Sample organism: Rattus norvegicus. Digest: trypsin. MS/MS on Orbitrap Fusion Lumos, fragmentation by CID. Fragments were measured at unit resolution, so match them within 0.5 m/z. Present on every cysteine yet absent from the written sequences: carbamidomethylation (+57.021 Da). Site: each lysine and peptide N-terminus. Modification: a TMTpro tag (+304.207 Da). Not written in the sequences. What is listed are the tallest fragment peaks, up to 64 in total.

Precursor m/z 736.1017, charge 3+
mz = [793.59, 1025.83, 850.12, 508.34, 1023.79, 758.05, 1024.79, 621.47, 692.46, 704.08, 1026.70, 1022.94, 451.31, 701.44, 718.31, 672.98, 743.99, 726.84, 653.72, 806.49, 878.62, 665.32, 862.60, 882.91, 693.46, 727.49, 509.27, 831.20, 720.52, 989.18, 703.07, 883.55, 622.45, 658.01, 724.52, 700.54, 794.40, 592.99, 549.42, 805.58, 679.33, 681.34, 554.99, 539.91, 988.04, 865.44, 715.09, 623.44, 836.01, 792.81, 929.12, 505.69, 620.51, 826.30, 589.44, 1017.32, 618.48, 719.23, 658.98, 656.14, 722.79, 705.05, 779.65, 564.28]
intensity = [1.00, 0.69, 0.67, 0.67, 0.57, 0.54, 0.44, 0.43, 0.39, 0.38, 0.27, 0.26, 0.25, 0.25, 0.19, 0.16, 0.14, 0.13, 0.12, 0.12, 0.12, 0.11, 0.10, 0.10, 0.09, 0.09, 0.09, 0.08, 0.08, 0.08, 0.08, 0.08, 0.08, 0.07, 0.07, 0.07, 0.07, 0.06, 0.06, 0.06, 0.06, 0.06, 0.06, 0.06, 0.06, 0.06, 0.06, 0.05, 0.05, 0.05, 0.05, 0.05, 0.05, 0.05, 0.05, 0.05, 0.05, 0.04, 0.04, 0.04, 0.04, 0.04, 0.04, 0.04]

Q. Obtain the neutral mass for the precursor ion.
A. 2205.283 Da; that is (m/z − 1.00728) times 3.

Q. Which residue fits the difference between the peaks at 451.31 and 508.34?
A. Difference 57.03, in line with glycine (G) (residue mass 57.02).

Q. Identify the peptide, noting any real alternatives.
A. KLCSSCGLALGK, 99%

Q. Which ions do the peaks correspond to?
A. {"793.59": "b9^2", "850.12": "b10^2", "508.34": "y2", "758.05": "b8^2", "621.47": "y3", "692.46": "y4", "451.31": "y1", "701.44": "b7^2", "672.98": "b6^2", "726.84": "y11-NH3^2 or y11-H2O^2", "878.62": "b11^2", "862.60": "y6", "693.46": "y4 M+1", "509.27": "y2 M+1", "622.45": "y3 M+1", "805.58": "y5"}

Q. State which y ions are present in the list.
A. y1, y2, y3, y4, y5 and y6.

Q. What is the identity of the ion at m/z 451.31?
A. At m/z 451.31: y1, corresponding to the last residue (K), charge 1+.

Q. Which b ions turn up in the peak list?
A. b6, b7, b8, b9, b10 and b11.

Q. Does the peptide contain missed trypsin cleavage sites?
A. 1: after K1.